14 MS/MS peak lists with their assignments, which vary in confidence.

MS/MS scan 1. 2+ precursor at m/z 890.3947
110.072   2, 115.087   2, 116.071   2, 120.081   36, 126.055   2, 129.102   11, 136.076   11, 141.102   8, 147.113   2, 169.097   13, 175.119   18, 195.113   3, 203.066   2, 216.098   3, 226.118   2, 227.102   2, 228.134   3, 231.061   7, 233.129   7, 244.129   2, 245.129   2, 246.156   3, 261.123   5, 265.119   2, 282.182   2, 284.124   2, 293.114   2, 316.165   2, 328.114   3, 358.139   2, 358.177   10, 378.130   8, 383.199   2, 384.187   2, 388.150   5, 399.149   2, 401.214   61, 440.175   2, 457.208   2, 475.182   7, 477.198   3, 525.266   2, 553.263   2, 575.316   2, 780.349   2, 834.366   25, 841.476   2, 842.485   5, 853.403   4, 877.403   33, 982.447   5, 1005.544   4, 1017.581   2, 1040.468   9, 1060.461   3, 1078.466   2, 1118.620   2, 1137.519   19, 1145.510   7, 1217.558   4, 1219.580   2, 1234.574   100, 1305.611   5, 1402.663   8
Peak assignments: 120.081: F immonium, 136.076: Y immonium, 141.102: int. PA-CO, 169.097: int. PA, 175.119: y1+, 195.113: int. PP, 203.066: a2+, 227.102: int. PE, 231.061: b2+, 233.129: int. PY-CO, 245.129: int. FP, 261.123: int. PY, 265.119: int. YT, 316.165: int. FPA, 358.177: int. PPY, 378.130: b3+, 384.187: y3-NH3+, 401.214: y3+, 475.182: b4+, 477.198: int. PYTD, 780.349: y6+, 877.403: y7+, 1040.468: y8+, 1137.519: y9+, 1217.558: y10-NH3+, 1234.574: y10+, 1305.611: y11+, 1402.663: y12+
Call: DDFPAPPYPYTDPER
Est. probability: 0.99
Competing matches: none close

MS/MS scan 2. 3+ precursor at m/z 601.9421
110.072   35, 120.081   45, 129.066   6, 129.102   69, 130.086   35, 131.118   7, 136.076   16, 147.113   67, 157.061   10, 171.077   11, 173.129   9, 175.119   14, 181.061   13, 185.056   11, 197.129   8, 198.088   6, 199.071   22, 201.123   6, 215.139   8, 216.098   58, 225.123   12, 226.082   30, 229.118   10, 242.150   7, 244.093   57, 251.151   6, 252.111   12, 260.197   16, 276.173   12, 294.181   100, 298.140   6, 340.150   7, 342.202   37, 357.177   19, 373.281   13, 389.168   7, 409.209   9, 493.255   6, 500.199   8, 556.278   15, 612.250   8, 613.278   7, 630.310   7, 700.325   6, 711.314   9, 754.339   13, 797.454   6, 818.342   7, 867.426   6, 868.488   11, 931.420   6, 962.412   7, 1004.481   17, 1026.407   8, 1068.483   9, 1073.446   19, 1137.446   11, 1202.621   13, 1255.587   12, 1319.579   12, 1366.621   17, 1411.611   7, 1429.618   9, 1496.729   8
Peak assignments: 110.072: H immonium, 120.081: F immonium, 129.102: y1-H2O+, 130.086: y1-NH3+, 147.113: y1+, 216.098: a2+, 226.082: b2-H2O+, 242.150: int. LQ, 244.093: b2+, 251.151: int. HI, 252.111: int. GGH, 276.173: y2-H2O+, 294.181: y2+, 340.150: b3-NH3+, 357.177: b3+, 389.168: int. GGHH, 409.209: y3+, 556.278: y4+, 754.339: y6-CH4SO+, 818.342: y6+, 867.426: y7-CH4SO+, 931.420: y7+, 1004.481: y8-CH4SO+, 1068.483: y8+, 1255.587: y11-CH4SO+, 1319.579: y11+, 1496.729: y13-CH4SO+
Call: NELQGGHHIM(ox)DFDFK
Est. probability: 0.99
Competing matches: none close

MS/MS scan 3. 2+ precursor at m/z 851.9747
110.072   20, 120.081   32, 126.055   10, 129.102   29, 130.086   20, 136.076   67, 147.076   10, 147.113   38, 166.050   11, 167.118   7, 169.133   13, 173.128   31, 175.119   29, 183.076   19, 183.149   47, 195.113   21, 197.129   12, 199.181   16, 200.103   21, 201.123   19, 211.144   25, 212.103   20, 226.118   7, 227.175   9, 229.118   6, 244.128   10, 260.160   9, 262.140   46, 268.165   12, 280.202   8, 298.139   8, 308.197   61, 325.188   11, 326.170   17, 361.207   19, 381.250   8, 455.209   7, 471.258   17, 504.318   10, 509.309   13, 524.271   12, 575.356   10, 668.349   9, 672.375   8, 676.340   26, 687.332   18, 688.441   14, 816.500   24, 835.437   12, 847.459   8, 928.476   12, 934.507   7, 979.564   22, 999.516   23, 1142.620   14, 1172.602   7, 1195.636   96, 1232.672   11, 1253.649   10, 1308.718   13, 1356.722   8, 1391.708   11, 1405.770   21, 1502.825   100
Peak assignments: 129.102: y1-H2O+, 130.086: y1-NH3+, 136.076: Y immonium, 147.113: y1+, 167.118: int. PP-CO, 169.133: int. PV-CO, 173.128: a2+, 183.149: int. LP-CO, 195.113: int. PP, 197.129: int. PV, 201.123: b2+, 211.144: int. LP, 244.128: y2-H2O+, 262.140: y2+, 268.165: int. PVA, 308.197: int. LPP, 361.207: y3+, 381.250: int. LPVA, 504.318: int. PPLPV, 509.309: int. PVALQ, 524.271: y4+, 575.356: int. PPLPVA, 672.375: int. PVALQY, 687.332: y5+, 928.476: y7+, 999.516: y8+, 1195.636: y10+, 1308.718: y11+, 1405.770: y12+, 1502.825: y13+
Call: SLPPLPVALQYYVDK
Est. probability: 0.99
Competing matches: none close

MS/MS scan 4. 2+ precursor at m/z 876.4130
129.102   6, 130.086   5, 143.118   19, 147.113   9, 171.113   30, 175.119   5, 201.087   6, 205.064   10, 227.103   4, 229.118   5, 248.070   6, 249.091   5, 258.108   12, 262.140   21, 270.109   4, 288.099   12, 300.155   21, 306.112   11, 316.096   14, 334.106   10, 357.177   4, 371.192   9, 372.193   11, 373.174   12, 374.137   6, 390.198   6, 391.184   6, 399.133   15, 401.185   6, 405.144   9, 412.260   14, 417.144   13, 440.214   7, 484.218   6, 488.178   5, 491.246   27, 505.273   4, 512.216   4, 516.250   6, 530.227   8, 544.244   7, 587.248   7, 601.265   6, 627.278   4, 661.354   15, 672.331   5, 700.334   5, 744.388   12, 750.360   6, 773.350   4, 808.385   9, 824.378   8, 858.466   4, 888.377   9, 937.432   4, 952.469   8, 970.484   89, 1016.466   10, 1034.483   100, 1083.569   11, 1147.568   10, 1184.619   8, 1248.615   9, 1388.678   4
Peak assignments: 129.102: y1-H2O+, 130.086: y1-NH3+, 143.118: a2+, 147.113: y1+, 171.113: b2+, 201.087: int. AE, 205.064: int. GM(ox), 227.103: int. PE, 249.091: int. M(ox)T, 258.108: int. AEG, 262.140: y2+, 288.099: int. GM(ox)T-H2O, 300.155: b3+, 306.112: int. GM(ox)T, 316.096: int. EGM(ox)-H2O, 334.106: int. EGM(ox), 357.177: b4+, 373.174: y3-NH3+, 374.137: int. PEM(ox), 390.198: y3+, 405.144: int. AEGM(ox), 440.214: b5-CH4SO+, 491.246: y4+, 544.244: int. PEM(ox)GL, 587.248: b6-H2O+, 661.354: y6+, 700.334: b7-H2O+, 744.388: y7-CH4SO+, 808.385: y7+, 937.432: y8+, 970.484: y9-CH4SO+, 1016.466: y9-H2O+, 1034.483: y9+, 1083.569: y10-CH4SO+, 1147.568: y10+, 1184.619: y11-CH4SO+, 1248.615: y11+, 1388.678: y13-CH4SO+
Call: VAEGM(ox)TLPEM(ox)GLTQDK
Est. probability: 0.99
Competing matches: none close

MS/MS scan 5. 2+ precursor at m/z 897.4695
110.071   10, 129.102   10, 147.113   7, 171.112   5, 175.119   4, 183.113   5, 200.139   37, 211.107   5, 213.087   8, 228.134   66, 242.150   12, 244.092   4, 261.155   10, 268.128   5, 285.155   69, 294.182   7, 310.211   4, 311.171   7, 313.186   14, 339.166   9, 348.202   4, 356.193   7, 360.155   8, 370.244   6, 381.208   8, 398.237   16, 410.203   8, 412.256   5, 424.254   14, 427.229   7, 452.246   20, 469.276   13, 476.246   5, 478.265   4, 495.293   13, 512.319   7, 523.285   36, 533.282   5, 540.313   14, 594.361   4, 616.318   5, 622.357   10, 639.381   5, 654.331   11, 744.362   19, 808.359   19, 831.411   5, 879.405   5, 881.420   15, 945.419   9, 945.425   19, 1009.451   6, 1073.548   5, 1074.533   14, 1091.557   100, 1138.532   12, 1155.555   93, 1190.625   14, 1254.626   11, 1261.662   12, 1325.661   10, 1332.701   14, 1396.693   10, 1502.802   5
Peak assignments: 110.071: H immonium, 129.102: y1-H2O+, 147.113: y1+, 171.112: int. LG, 200.139: a2+, 211.107: b2-NH3+, 228.134: b2+, 242.150: int. GLA, 261.155: y2+, 268.128: b3-NH3+, 285.155: b3+, 310.211: int. VPL, 313.186: int. GLAA, 348.202: int. PLH, 370.244: a4+, 398.237: b4+, 452.246: b5-NH3+, 469.276: b5+, 476.246: y4+, 512.319: a6+, 523.285: b6-NH3+, 533.282: int. PLHGQ, 540.313: b6+, 622.357: b7-NH3+, 639.381: b7+, 654.331: y12-H2O++, 744.362: y7-CH4SO+, 808.359: y7+, 881.420: y8-CH4SO+, 945.419: y8+, 1091.557: y10-CH4SO+, 1138.532: y10-NH3+, 1155.555: y10+, 1190.625: y11-CH4SO+, 1254.626: y11+, 1261.662: y12-CH4SO+, 1325.661: y12+, 1332.701: y13-CH4SO+, 1396.693: y13+, 1502.802: y15-CH4SO+
Call: NLGLAAVPLHGQM(ox)SQNK
Est. probability: 0.99
Competing matches: none close

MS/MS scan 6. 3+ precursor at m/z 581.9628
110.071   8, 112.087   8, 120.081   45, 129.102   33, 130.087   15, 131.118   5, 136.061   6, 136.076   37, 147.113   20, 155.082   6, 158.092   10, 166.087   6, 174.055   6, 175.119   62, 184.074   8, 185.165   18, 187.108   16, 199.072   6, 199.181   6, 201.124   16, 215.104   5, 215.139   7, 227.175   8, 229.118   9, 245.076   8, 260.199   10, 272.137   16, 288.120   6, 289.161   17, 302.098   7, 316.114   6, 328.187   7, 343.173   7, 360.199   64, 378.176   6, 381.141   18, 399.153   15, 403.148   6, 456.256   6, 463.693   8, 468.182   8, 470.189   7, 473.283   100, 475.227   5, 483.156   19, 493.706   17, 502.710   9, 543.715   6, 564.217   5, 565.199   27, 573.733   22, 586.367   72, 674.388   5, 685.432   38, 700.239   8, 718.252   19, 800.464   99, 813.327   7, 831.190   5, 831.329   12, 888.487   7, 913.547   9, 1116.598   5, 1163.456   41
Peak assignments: 112.087: R-NH3 immonium, 158.092: y1-NH3+, 175.119: y1+, 187.108: int. DV-CO, 199.181: int. LI-CO, 201.124: int. DL-CO, 215.104: int. DV, 227.175: int. LI, 229.118: int. DL, 245.076: b2+, 272.137: y2-NH3+, 288.120: a3+, 289.161: y2+, 302.098: int. ADD, 316.114: b3+, 328.187: int. IDV, 343.173: y3-NH3+, 360.199: y3+, 399.153: b4-H2O+, 403.148: int. TADD, 456.256: y4-NH3+, 470.189: b5-H2O+, 473.283: y4+, 586.367: y5+, 685.432: y6+, 700.239: b7-H2O+, 718.252: b7+, 800.464: y7+, 813.327: b8-H2O+, 831.329: b8+, 913.547: y8+
Call: EDATADDLIDVILANR
Est. probability: 0.99
Competing matches: none close

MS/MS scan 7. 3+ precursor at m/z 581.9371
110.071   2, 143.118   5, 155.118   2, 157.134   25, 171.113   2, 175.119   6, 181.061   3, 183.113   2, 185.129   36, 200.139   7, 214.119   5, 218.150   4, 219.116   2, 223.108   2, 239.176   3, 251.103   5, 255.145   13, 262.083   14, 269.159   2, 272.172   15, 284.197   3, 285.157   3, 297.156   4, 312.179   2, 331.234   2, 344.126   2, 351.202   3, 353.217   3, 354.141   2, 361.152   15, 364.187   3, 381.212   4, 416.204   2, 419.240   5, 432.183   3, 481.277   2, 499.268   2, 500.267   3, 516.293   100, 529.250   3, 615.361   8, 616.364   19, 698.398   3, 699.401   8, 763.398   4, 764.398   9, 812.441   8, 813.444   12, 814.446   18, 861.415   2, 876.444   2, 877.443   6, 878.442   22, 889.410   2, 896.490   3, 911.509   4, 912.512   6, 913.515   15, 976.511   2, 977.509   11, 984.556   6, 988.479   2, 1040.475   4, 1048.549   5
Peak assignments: 110.071: H immonium, 175.119: y1+, 200.139: a2+, 312.179: y2+, 1040.475: y9+
Call: NLESM(ox)LGDLENAEHR
Est. probability: 0.60
Competing matches: none close

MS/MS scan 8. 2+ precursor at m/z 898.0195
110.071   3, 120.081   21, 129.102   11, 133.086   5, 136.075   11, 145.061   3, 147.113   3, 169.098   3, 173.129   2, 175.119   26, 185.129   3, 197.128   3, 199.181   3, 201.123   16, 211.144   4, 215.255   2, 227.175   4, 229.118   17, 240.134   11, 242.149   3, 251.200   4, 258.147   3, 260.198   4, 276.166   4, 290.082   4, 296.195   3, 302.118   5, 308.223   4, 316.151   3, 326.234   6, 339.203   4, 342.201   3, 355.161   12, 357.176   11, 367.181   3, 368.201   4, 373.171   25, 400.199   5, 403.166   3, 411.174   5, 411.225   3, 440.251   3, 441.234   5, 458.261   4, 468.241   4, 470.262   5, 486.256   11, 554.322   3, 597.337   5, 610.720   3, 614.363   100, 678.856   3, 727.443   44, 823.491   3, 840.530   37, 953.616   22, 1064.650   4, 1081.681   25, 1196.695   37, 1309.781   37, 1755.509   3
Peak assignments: 145.061: b2+, 173.129: int. SL-CO, 175.119: y1+, 199.181: int. IL-CO, 201.123: int. SL, 211.144: int. LP, 227.175: int. IL, 229.118: int. LD, 240.134: b3-H2O+, 242.149: int. QL, 258.147: b3+, 276.166: y2+, 316.151: int. SLD, 339.203: int. PLQ, 342.201: int. LDI, 355.161: b4-H2O+, 357.176: int. LDQ, 373.171: b4+, 440.251: int. PLQT, 458.261: a5+, 468.241: b5-H2O+, 470.262: int. ILDQ, 486.256: b5+, 597.337: y5-NH3+, 614.363: y5+, 727.443: y6+, 840.530: y7+, 953.616: y8+, 1064.650: y9-NH3+, 1081.681: y9+, 1196.695: y10+, 1309.781: y11+
Call: GSLDILDQLLLPLQTR
Est. probability: 0.99
Competing matches: none close

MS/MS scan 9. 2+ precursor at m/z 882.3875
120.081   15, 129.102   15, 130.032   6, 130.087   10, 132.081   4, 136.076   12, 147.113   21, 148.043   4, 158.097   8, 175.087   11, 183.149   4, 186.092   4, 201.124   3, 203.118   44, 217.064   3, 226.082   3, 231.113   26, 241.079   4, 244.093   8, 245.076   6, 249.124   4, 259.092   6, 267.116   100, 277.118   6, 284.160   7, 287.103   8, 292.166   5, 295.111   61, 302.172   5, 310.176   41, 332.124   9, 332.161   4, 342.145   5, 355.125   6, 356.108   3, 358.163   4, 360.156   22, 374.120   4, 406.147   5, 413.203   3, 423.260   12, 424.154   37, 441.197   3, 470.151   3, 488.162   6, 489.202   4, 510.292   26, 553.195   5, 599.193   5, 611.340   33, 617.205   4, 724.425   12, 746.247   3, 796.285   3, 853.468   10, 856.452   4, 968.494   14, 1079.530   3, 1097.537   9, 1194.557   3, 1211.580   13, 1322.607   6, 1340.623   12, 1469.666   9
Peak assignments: 120.081: F immonium, 129.102: y1-H2O+, 130.087: y1-NH3+, 136.076: Y immonium, 147.113: y1+, 201.124: int. SL, 226.082: int. EN-H2O, 231.113: b2-CH4SO+, 244.093: int. EN, 245.076: int. ED, 249.124: int. FE-CO, 259.092: int. EE, 267.116: a2+, 277.118: int. FE, 284.160: int. ITS-H2O, 292.166: y2-H2O+, 295.111: b2+, 302.172: int. ITS, 310.176: y2+, 356.108: int. EDE-H2O, 358.163: int. DEI, 360.156: b3-CH4SO+, 374.120: int. EDE, 406.147: b3-H2O+, 423.260: y3+, 424.154: b3+, 488.162: int. ENED, 489.202: b4-CH4SO+, 510.292: y4+, 553.195: b4+, 611.340: y5+, 724.425: y6+, 796.285: b6+, 853.468: y7+, 968.494: y8+, 1079.530: y9-H2O+, 1097.537: y9+, 1194.557: y10-NH3+, 1211.580: y10+, 1322.607: y11-H2O+, 1340.623: y11+, 1469.666: y12+
Call: M(ox)FEENEDEITSLYK
Est. probability: 0.99
Competing matches: none close

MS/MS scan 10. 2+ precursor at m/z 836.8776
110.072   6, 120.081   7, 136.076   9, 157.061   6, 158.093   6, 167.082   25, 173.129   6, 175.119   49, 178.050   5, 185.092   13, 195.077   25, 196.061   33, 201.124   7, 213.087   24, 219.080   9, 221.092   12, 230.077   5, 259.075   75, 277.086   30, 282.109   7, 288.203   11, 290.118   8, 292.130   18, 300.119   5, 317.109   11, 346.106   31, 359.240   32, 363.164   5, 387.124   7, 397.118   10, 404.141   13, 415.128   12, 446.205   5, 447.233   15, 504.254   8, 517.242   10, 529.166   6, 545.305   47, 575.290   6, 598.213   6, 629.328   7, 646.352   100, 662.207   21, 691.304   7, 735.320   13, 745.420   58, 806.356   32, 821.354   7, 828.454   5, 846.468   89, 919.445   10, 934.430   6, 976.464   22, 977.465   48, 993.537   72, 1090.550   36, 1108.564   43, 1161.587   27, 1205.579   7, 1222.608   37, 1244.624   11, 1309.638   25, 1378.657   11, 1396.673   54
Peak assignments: 120.081: F immonium, 158.093: y1-NH3+, 173.129: int. TV-CO, 175.119: y1+, 201.124: int. TV, 213.087: b2-CH4SO+, 230.077: int. ND, 259.075: b2-H2O+, 277.086: b2+, 288.203: y2+, 300.119: b3-CH4SO+, 317.109: int. SND, 346.106: b3-H2O+, 359.240: y3+, 404.141: int. SSND, 545.305: y5+, 629.328: y6-NH3+, 646.352: y6+, 662.207: b6-H2O+, 745.420: y7+, 828.454: y8-H2O+, 846.468: y8+, 993.537: y9+, 1090.550: y10-H2O+, 1108.564: y10+, 1205.579: y11-NH3+, 1222.608: y11+, 1309.638: y12+, 1378.657: y13-H2O+, 1396.673: y13+
Call: EM(ox)SSNDFTVTGEALR
Est. probability: 0.99
Competing matches: none close

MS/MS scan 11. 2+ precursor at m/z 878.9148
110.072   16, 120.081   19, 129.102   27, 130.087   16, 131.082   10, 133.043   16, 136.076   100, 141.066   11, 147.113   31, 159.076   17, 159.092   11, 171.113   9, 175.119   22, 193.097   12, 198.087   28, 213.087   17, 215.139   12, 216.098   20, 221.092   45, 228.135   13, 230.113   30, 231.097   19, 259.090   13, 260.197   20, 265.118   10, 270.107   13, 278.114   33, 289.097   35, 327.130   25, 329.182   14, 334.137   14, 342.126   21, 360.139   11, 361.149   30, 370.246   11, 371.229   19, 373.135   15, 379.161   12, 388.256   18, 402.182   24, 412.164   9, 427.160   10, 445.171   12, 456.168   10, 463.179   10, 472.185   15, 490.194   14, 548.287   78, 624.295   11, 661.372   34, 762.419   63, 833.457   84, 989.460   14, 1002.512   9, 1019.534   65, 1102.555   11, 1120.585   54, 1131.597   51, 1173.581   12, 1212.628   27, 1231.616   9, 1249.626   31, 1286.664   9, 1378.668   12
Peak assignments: 129.102: y1-H2O+, 130.087: y1-NH3+, 131.082: int. GT-CO, 133.043: C(cam) immonium, 136.076: Y immonium, 141.066: int. GT-H2O, 147.113: y1+, 159.076: int. GT, 159.092: W immonium, 193.097: a2+, 198.087: int. GGT-H2O, 213.087: int. TE-H2O, 215.139: int. TL, 216.098: int. GGT, 221.092: b2+, 231.097: int. TE, 259.090: int. EE, 260.197: y2+, 278.114: b3+, 289.097: int. C(cam)Q, 360.139: int. TEE, 361.149: b4-H2O+, 370.246: y3-H2O+, 371.229: y3-NH3+, 379.161: b4+, 388.256: y3+, 402.182: int. LC(cam)Q, 490.194: b5-H2O+, 548.287: y4+, 661.372: y5+, 762.419: y6+, 833.457: y7+, 1002.512: y8-NH3+, 1019.534: y8+, 1120.585: y9+, 1231.616: y10-H2O+, 1249.626: y10+, 1378.668: y11+
Call: YGGTEETWATLC(cam)QLK
Est. probability: 0.99
Competing matches: none close

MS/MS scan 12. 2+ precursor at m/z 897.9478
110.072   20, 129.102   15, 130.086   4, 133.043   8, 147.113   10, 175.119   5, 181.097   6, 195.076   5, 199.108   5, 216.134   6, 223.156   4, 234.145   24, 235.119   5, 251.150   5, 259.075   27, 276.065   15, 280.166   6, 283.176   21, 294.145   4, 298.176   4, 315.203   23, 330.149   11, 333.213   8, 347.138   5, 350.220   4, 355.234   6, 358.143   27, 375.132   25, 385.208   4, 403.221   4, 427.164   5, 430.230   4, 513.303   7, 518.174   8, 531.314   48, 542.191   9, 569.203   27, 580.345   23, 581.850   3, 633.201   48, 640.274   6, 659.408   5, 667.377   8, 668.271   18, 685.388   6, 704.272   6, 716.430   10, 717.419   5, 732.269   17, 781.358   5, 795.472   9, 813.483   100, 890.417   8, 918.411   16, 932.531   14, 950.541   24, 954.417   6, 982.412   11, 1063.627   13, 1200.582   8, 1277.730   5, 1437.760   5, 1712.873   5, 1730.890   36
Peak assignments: 110.072: H immonium, 129.102: y1-H2O+, 130.086: y1-NH3+, 133.043: C(cam) immonium, 147.113: y1+, 181.097: int. PT-H2O, 195.076: b2-CH4SO+, 199.108: int. PT, 216.134: y2-H2O+, 223.156: int. LH-CO, 234.145: y2+, 235.119: int. HP, 251.150: int. LH, 259.075: b2+, 276.065: int. C(cam)D, 280.166: int. PTV-H2O, 283.176: int. PGK, 294.145: b3-CH4SO+, 298.176: int. PTV, 315.203: y3-H2O+, 330.149: a3+, 333.213: y3+, 350.220: int. VLH, 358.143: b3+, 375.132: int. VC(cam)D, 385.208: int. PTVS, 513.303: y5-H2O+, 518.174: b4+, 531.314: y5+, 569.203: b5-CH4SO+, 580.345: int. PGKPTV, 581.850: y11++, 633.201: b5+, 659.408: y6+, 668.271: b6-CH4SO+, 704.272: a6+, 716.430: y7+, 732.269: b6+, 781.358: b7-CH4SO+, 795.472: y8-H2O+, 813.483: y8+, 918.411: b8-CH4SO+, 932.531: y9-H2O+, 950.541: y9+, 954.417: a8+, 982.412: b8+, 1063.627: y10+, 1200.582: b11-CH4SO+, 1277.730: y12+, 1437.760: y13+
Call: (pyro)-QM(ox)VC(cam)DVLHPGKPTVSK
Est. probability: 0.99
Competing matches: none close

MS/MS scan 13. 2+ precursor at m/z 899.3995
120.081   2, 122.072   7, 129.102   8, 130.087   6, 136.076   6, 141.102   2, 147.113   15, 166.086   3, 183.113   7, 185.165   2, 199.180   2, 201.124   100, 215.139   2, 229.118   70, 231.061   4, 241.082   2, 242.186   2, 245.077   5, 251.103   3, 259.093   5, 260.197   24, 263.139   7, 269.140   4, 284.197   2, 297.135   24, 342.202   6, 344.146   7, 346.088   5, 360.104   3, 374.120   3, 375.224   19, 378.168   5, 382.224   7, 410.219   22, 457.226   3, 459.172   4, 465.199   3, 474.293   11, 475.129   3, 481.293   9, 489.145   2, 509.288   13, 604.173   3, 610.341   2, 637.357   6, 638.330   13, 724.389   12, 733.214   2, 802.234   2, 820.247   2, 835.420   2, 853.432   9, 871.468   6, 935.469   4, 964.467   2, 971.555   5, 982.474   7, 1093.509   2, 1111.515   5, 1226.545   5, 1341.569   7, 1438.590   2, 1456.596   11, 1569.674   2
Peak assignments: 129.102: y1-H2O+, 130.087: y1-NH3+, 136.076: Y immonium, 147.113: y1+, 201.124: a2+, 229.118: b2+, 231.061: int. DD, 241.082: int. EE-H2O, 242.186: y2-H2O+, 245.077: int. DE, 251.103: int. SY, 259.093: int. EE, 260.197: y2+, 263.139: int. YV, 342.202: b3+, 344.146: int. LDD, 346.088: int. DDD, 360.104: int. DDE, 374.120: int. DEE, 375.224: y3+, 378.168: int. YVD, 457.226: b4+, 459.172: int. LDDD, 465.199: int. SYVD, 474.293: y4+, 475.129: int. DDDE, 489.145: int. DDEE, 637.357: y5+, 724.389: y6+, 835.420: y7-H2O+, 853.432: y7+, 964.467: y8-H2O+, 982.474: y8+, 1093.509: y9-H2O+, 1111.515: y9+, 1226.545: y10+, 1341.569: y11+, 1438.590: y12-H2O+, 1456.596: y12+, 1569.674: y13+
Call: DLLDDDEEESYVDLK
Est. probability: 0.99
Competing matches: none close

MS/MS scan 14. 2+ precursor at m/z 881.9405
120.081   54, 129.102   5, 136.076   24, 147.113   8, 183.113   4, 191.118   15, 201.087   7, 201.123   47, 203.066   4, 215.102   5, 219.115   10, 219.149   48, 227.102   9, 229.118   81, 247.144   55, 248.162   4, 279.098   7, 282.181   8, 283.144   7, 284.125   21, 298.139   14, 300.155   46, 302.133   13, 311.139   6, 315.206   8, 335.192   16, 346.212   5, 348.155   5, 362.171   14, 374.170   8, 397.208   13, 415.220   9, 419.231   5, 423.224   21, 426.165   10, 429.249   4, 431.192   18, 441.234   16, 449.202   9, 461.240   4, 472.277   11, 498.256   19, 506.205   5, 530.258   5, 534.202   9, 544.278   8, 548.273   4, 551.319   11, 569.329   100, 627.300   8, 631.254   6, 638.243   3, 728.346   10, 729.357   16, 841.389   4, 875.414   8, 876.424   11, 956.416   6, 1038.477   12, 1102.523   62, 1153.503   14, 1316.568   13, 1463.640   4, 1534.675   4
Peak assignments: 120.081: F immonium, 129.102: y1-H2O+, 147.113: y1+, 219.149: a2+, 247.144: b2+, 284.125: int. VDS-H2O, 302.133: int. VDS, 346.212: b3+, 362.171: int. FVD, 374.170: int. PEF, 415.220: int. VDSI, 423.224: int. PPLD, 449.202: int. FVDS, 461.240: b4+, 472.277: y4+, 530.258: b5-H2O+, 534.202: int. PEFC(cam), 548.273: b5+, 551.319: y5-H2O+, 569.329: y5+, 631.254: int. PEFC(cam)P, 729.357: y6+, 876.424: y7+, 1102.523: y9+
Call: VFVDSIPEFC(cam)PPLDK
Est. probability: 0.99
Competing matches: none close

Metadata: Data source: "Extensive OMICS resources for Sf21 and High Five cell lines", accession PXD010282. The study covers Spodoptera frugiperda and Trichoplusia ni. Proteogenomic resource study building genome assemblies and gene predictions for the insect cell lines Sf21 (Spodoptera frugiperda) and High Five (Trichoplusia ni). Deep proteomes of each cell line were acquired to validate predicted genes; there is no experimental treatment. Protease used: trypsin. Note that fragments of known charge are reported as if singly charged.